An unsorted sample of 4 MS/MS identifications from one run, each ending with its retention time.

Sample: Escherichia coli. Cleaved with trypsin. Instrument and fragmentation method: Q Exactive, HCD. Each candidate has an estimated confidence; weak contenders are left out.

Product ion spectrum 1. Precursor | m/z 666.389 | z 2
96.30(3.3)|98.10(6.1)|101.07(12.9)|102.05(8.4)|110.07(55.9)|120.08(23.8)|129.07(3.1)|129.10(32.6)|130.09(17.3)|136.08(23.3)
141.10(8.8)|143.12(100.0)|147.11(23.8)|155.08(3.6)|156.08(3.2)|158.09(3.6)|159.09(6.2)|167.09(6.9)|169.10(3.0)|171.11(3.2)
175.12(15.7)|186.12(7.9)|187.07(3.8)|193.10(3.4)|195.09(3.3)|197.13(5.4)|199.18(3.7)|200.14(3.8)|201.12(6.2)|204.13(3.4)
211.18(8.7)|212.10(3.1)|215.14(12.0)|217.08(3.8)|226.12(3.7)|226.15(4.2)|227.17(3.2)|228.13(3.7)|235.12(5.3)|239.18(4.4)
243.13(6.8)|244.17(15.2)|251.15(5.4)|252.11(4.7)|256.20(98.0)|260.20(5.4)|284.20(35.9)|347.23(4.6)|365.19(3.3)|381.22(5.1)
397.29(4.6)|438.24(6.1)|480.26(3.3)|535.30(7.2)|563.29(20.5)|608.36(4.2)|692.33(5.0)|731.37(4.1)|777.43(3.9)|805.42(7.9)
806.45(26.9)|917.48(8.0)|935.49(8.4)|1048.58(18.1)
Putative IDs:
- [+57.0215]-LLIEPTGLGHPK, highly likely, 85%
Marked peaks:
96.30(3.3) = unassigned|98.10(6.1) = unassigned|101.07(12.9) = unassigned|102.05(8.4) = imm E|110.07(55.9) = imm H|120.08(23.8) = unassigned|129.07(3.1) = unassigned|129.10(32.6) = y1-H2O|130.09(17.3) = y1-NH3|136.08(23.3) = unassigned
141.10(8.8) = unassigned|143.12(100.0) = a1|147.11(23.8) = y1|155.08(3.6) = unassigned|156.08(3.2) = unassigned|158.09(3.6) = unassigned|159.09(6.2) = unassigned|167.09(6.9) = unassigned|169.10(3.0) = unassigned|171.11(3.2) = b1
175.12(15.7) = unassigned|186.12(7.9) = unassigned|187.07(3.8) = unassigned|193.10(3.4) = unassigned|195.09(3.3) = unassigned|197.13(5.4) = unassigned|199.18(3.7) = int. LI-CO|200.14(3.8) = unassigned|201.12(6.2) = unassigned|204.13(3.4) = unassigned
211.18(8.7) = unassigned|212.10(3.1) = unassigned|215.14(12.0) = int. IE-CO|217.08(3.8) = unassigned|226.12(3.7) = unassigned|226.15(4.2) = y2-H2O|227.17(3.2) = int. LI|228.13(3.7) = int. GLG|235.12(5.3) = int. HP|239.18(4.4) = unassigned
243.13(6.8) = int. IE|244.17(15.2) = y2|251.15(5.4) = unassigned|252.11(4.7) = unassigned|256.20(98.0) = a2|260.20(5.4) = unassigned|284.20(35.9) = b2|347.23(4.6) = unassigned|365.19(3.3) = int. GLGH|381.22(5.1) = y3
397.29(4.6) = b3|438.24(6.1) = y4|480.26(3.3) = unassigned|535.30(7.2) = unassigned|563.29(20.5) = int. PTGLGH|608.36(4.2) = y6|692.33(5.0) = unassigned|731.37(4.1) = unassigned|777.43(3.9) = unassigned|805.42(7.9) = unassigned
806.45(26.9) = y8|917.48(8.0) = y9-H2O|935.49(8.4) = y9|1048.58(18.1) = y10
tR = 40.9 min

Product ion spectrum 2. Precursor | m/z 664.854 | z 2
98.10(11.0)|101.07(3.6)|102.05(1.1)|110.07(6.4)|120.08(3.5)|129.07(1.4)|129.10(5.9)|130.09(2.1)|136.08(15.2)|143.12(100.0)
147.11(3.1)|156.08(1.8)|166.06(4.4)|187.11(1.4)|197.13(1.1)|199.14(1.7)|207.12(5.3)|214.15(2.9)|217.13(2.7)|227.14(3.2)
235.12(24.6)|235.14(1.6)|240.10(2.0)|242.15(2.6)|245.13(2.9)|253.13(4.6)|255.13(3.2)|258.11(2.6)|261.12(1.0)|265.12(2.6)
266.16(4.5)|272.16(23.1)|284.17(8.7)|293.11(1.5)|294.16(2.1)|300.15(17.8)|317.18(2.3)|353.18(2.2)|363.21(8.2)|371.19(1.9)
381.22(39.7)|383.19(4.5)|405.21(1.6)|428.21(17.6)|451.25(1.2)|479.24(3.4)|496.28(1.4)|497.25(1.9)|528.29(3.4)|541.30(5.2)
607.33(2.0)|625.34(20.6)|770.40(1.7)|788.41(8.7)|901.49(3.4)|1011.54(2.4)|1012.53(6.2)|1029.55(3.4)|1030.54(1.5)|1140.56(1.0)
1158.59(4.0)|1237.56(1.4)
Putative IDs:
- [+57.0215]-IEQLYPFPHK, highly likely, 90%
Marked peaks:
98.10(11.0) = unassigned|101.07(3.6) = imm Q|102.05(1.1) = imm E|110.07(6.4) = imm H|120.08(3.5) = imm F|129.07(1.4) = unassigned|129.10(5.9) = y1-H2O|130.09(2.1) = y1-NH3|136.08(15.2) = imm Y|143.12(100.0) = a1
147.11(3.1) = y1|156.08(1.8) = unassigned|166.06(4.4) = unassigned|187.11(1.4) = unassigned|197.13(1.1) = unassigned|199.14(1.7) = unassigned|207.12(5.3) = int. PH-CO|214.15(2.9) = int. QL-CO|217.13(2.7) = int. PF-CO|227.14(3.2) = unassigned
235.12(24.6) = int. PH|235.14(1.6) = unassigned|240.10(2.0) = int. EQ-H2O|242.15(2.6) = int. QL|245.13(2.9) = int. PF|253.13(4.6) = unassigned|255.13(3.2) = unassigned|258.11(2.6) = int. EQ|261.12(1.0) = int. YP|265.12(2.6) = unassigned
266.16(4.5) = y2-H2O|272.16(23.1) = a2|284.17(8.7) = y2|293.11(1.5) = unassigned|294.16(2.1) = unassigned|300.15(17.8) = b2|317.18(2.3) = unassigned|353.18(2.2) = int. EQL-H2O|363.21(8.2) = y3-H2O|371.19(1.9) = int. EQL
381.22(39.7) = y3|383.19(4.5) = unassigned|405.21(1.6) = int. QLY|428.21(17.6) = b3|451.25(1.2) = y7++|479.24(3.4) = int. PFPH|496.28(1.4) = unassigned|497.25(1.9) = unassigned|528.29(3.4) = y4|541.30(5.2) = b4
607.33(2.0) = unassigned|625.34(20.6) = y5|770.40(1.7) = unassigned|788.41(8.7) = y6|901.49(3.4) = y7|1011.54(2.4) = unassigned|1012.53(6.2) = y8-NH3|1029.55(3.4) = y8|1030.54(1.5) = unassigned|1140.56(1.0) = unassigned
1158.59(4.0) = y9|1237.56(1.4) = unassigned
tR = 44.1 min

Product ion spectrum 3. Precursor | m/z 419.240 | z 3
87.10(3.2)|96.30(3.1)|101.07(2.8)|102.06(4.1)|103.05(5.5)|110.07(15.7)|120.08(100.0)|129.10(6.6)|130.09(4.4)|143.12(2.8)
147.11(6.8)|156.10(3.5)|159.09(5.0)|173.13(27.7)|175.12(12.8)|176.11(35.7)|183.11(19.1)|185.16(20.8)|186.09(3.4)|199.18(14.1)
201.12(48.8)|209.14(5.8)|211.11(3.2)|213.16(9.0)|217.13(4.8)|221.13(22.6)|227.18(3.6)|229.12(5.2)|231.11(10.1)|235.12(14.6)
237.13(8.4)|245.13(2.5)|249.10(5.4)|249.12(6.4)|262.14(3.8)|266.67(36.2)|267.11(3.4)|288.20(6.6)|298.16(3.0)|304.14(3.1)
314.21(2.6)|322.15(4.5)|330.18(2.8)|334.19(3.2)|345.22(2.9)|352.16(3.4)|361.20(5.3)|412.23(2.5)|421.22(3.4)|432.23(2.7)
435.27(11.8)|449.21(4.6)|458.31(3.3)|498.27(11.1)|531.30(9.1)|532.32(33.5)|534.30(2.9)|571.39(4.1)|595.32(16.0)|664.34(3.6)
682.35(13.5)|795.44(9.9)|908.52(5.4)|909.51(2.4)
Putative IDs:
- FTVLISPHVN[+0.9840]K, almost certain, 99%
Marked peaks:
87.10(3.2) = unassigned|96.30(3.1) = unassigned|101.07(2.8) = unassigned|102.06(4.1) = unassigned|103.05(5.5) = unassigned|110.07(15.7) = imm H|120.08(100.0) = imm F|129.10(6.6) = y1-H2O|130.09(4.4) = y1-NH3|143.12(2.8) = unassigned
147.11(6.8) = y1|156.10(3.5) = unassigned|159.09(5.0) = unassigned|173.13(27.7) = unassigned|175.12(12.8) = unassigned|176.11(35.7) = unassigned|183.11(19.1) = unassigned|185.16(20.8) = unassigned|186.09(3.4) = unassigned|199.18(14.1) = unassigned
201.12(48.8) = unassigned|209.14(5.8) = unassigned|211.11(3.2) = unassigned|213.16(9.0) = unassigned|217.13(4.8) = unassigned|221.13(22.6) = a2|227.18(3.6) = unassigned|229.12(5.2) = unassigned|231.11(10.1) = b2-H2O|235.12(14.6) = unassigned
237.13(8.4) = unassigned|245.13(2.5) = unassigned|249.10(5.4) = unassigned|249.12(6.4) = b2|262.14(3.8) = y2|266.67(36.2) = unassigned|267.11(3.4) = unassigned|288.20(6.6) = unassigned|298.16(3.0) = y5++|304.14(3.1) = int. SPH-H2O
314.21(2.6) = int. TVL|322.15(4.5) = int. SPH|330.18(2.8) = b3-H2O|334.19(3.2) = int. PHV|345.22(2.9) = unassigned|352.16(3.4) = int. HVN[+0.9840]|361.20(5.3) = y3|412.23(2.5) = unassigned|421.22(3.4) = int. SPHV|432.23(2.7) = unassigned
435.27(11.8) = unassigned|449.21(4.6) = int. PHVN[+0.9840]|458.31(3.3) = unassigned|498.27(11.1) = y4|531.30(9.1) = unassigned|532.32(33.5) = unassigned|534.30(2.9) = unassigned|571.39(4.1) = unassigned|595.32(16.0) = y5|664.34(3.6) = y6-H2O
682.35(13.5) = y6|795.44(9.9) = y7|908.52(5.4) = y8|909.51(2.4) = unassigned
tR = 42.3 min

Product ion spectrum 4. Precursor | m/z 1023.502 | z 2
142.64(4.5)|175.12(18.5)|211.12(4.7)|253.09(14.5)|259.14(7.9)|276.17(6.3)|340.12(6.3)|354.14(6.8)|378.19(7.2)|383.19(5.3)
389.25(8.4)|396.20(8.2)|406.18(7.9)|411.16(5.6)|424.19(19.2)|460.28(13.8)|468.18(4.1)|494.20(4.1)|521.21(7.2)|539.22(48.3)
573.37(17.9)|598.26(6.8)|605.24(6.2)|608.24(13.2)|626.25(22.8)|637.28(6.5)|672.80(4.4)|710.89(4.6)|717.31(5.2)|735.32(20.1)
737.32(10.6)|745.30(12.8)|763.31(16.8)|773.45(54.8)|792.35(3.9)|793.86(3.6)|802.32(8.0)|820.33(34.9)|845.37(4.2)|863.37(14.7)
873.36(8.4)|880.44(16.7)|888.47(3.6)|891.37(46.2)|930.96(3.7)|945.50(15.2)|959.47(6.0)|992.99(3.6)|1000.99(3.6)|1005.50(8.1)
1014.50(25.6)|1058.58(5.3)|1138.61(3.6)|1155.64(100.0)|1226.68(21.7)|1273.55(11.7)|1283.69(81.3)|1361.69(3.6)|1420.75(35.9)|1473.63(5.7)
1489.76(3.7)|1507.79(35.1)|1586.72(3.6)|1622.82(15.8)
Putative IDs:
- [+57.0215]-AGTHDSHGAPLGDAEIALTR, highly likely, 90%
Marked peaks:
142.64(4.5) = unassigned|175.12(18.5) = y1|211.12(4.7) = unassigned|253.09(14.5) = int. HD|259.14(7.9) = a3|276.17(6.3) = y2|340.12(6.3) = int. HDS|354.14(6.8) = int. THD|378.19(7.2) = unassigned|383.19(5.3) = int. PLGD
389.25(8.4) = y3|396.20(8.2) = a4|406.18(7.9) = b4-H2O|411.16(5.6) = int. GTHD|424.19(19.2) = b4|460.28(13.8) = y4|468.18(4.1) = unassigned|494.20(4.1) = unassigned|521.21(7.2) = b5-H2O|539.22(48.3) = b5
573.37(17.9) = y5|598.26(6.8) = a6|605.24(6.2) = unassigned|608.24(13.2) = b6-H2O|626.25(22.8) = b6|637.28(6.5) = b13++|672.80(4.4) = b14++|710.89(4.6) = y14++|717.31(5.2) = unassigned|735.32(20.1) = a7
737.32(10.6) = b15++|745.30(12.8) = b7-H2O|763.31(16.8) = b7|773.45(54.8) = y7|792.35(3.9) = unassigned|793.86(3.6) = b16++|802.32(8.0) = b8-H2O|820.33(34.9) = b8|845.37(4.2) = unassigned|863.37(14.7) = a9
873.36(8.4) = b9-H2O|880.44(16.7) = y17++|888.47(3.6) = y8|891.37(46.2) = b9|930.96(3.7) = y18++|945.50(15.2) = y9|959.47(6.0) = y19++|992.99(3.6) = unassigned|1000.99(3.6) = unassigned|1005.50(8.1) = unassigned
1014.50(25.6) = precursor-H2O++|1058.58(5.3) = y10|1138.61(3.6) = y11-NH3|1155.64(100.0) = y11|1226.68(21.7) = y12|1273.55(11.7) = b13|1283.69(81.3) = y13|1361.69(3.6) = unassigned|1420.75(35.9) = y14|1473.63(5.7) = b15
1489.76(3.7) = y15-H2O|1507.79(35.1) = y15|1586.72(3.6) = b16|1622.82(15.8) = y16
tR = 35.6 min